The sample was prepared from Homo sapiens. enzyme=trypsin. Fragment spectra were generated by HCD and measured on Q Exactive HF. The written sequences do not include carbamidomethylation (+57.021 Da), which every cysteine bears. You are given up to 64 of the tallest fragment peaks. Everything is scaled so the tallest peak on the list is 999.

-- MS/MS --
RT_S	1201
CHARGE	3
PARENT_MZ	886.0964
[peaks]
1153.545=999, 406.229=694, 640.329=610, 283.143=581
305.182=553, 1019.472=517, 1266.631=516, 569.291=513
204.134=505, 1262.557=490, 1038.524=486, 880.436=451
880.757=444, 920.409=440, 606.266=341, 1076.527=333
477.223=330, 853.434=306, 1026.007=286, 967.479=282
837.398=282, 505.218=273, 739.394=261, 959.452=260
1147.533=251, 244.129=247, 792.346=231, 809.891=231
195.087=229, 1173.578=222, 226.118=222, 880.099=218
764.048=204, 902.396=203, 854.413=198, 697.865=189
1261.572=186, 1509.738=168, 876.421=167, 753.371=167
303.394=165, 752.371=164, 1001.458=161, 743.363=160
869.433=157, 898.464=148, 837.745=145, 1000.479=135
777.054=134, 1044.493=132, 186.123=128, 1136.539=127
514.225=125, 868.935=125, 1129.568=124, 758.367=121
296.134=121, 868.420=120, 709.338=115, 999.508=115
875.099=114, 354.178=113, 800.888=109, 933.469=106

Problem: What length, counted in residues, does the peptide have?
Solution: Residue count: 23.

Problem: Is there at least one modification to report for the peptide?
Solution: No modification to report.

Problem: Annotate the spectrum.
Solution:
204.13: y(2)
305.18: y(3)
406.23: y(4)
569.29: y(5)
640.33: y(6)
739.39: y(7)
853.43: y(8)
967.48: y(9)
1038.52: y(10)
1153.55: y(11)
1266.63: y(12)
697.87: y(13)^2+
1509.74: y(14)
868.94: y(16)^2+
1026.01: y(18)^2+
1076.53: y(19)^2+
1173.58: y(21)^2+
505.22: b(4)
606.27: b(5)
792.35: b(6)
920.41: b(7)
1019.47: b(8)
1147.53: b(9)
1262.56: b(10)
752.37: b(12)^2+
809.89: b(13)^2+
959.45: b(16)^2+
1044.49: b(18)^2+
186.12: y(2)-H2O
902.40: b(7)-H2O
1001.46: b(8)-H2O
743.36: b(12)-H2O^2+
800.89: b(13)-H2O^2+
1000.48: b(17)-NH3^2+
283.14: a(2)
477.22: a(4)
880.10: p-H2O^3+
195.09: int(GH)
244.13: int(DK)
296.13: int(GHT)
869.43: y(16)^2+ isotope
880.44: p-H2O^3+ isotope

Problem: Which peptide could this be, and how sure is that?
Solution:
  FYGHTWQVQDKIDANNVAYTTGK [near certain]

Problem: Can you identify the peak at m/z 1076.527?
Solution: Identity of m/z 1076.527: y(19)^2+ - the last 19 residues (TWQVQDKIDANNVAYTTGK), charge 2+.